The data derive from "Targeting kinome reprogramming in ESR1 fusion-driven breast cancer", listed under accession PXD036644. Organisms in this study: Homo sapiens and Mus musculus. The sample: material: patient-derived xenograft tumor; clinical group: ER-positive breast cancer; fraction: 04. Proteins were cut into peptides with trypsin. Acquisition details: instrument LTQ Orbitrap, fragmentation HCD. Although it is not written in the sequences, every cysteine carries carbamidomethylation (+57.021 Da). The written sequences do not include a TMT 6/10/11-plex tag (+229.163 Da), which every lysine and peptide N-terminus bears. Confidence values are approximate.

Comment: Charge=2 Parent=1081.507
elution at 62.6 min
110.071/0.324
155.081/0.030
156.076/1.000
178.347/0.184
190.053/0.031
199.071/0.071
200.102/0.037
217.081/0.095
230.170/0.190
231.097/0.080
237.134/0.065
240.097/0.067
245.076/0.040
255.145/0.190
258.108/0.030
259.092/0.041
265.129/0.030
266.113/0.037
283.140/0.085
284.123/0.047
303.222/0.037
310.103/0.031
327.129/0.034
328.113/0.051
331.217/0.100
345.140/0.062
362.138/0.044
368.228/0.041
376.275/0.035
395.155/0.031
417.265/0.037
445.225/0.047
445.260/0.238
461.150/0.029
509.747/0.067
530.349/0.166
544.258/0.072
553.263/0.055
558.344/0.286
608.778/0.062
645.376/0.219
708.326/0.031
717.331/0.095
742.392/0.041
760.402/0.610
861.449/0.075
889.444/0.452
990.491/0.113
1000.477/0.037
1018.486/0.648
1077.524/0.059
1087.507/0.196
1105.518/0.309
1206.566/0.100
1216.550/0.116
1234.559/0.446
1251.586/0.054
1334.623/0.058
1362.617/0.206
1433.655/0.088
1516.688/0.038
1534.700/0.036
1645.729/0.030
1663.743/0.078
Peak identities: 156.08 is y1, 1018.49 is b7, 760.40 is b5, 889.44 is b6, 1234.56 is b9, 110.07 is immonium H, 1105.52 is b8, 558.34 is b3, 445.26 is b2, 645.38 is b4, 1362.62 is b10, 1087.51 is b8-H2O, 230.17 is tag ion, 255.15 is y2, 530.35 is a3, 1216.55 is b9-H2O, 990.49 is a7, 1206.57 is a9, 331.22 is b1, 217.08 is int(ES), 1433.66 is b11, 231.10 is int(TE), 1663.74 is b13, 861.45 is a6, 199.07 is int(ES-H2O), 240.10 is int(EQ-H2O), 237.13 is y2-H2O, 345.14 is int(SEQ), 1077.52 is a8, 1334.62 is a10, 362.14 is int(TEM), 368.23 is y3, 259.09 is int(EE), 742.39 is b5-H2O, 245.08 is int(DE), 1516.69 is b12-H2O, 1000.48 is b7-H2O, 200.10 is int(QA), 303.22 is a1, 417.27 is a2, 1534.70 is b12, 327.13 is int(SEQ-H2O), 1645.73 is b13-H2O, 258.11 is int(EQ), 461.15 is int(SDEE)
Sequence: TNISDEESEQATEMLVH
How sure: secure, 99%
Mods: only the fixed ones; Formula: C86[13C]4H145N22[15N]O36S; Theoretical neutral mass: 2161.0048 Da; Matched intensity: 87%; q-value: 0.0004; Neutral mass: 2160.999 Da; Cleavage: one end was not made by the enzyme